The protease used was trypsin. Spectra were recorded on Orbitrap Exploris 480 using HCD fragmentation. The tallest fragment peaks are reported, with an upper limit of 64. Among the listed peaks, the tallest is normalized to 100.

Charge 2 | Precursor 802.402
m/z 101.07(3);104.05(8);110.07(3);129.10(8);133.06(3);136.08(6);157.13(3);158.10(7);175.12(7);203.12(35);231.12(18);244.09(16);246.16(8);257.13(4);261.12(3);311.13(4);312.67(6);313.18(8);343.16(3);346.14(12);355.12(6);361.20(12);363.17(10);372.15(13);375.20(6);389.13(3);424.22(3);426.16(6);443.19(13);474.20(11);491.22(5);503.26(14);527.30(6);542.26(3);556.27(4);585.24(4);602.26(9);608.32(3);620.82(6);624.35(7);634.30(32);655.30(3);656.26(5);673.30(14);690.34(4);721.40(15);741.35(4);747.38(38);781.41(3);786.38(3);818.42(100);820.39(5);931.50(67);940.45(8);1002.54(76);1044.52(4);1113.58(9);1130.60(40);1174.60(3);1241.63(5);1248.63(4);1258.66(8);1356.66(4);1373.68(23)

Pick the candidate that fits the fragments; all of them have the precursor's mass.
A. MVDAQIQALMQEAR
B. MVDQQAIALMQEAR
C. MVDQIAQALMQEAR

(B)
b and y ions matched in the spectrum: 12 for A, 18 for B and 14 for C.

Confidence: 99%
Matched peaks:
101.07: Imm-Q
104.05: Imm-M
175.12: y1
203.12: a2
231.12: b2
244.09: internal DQ
246.16: y2
257.13: internal QQ
313.18: internal QAI
343.16: internal VDQ
346.14: b3
372.15: internal DQQ
375.20: y3
443.19: internal DQQA
474.20: b4
503.26: y4
585.24: b5-NH3
602.26: b5
620.82: y11-H2O^2
634.30: y5
673.30: b6
747.38: y6
786.38: b7
818.42: y7
931.50: y8
1002.54: y9
1113.58: y10-NH3
1130.60: y10
1241.63: y11-NH3
1258.66: y11
1356.66: y12-NH3
1373.68: y12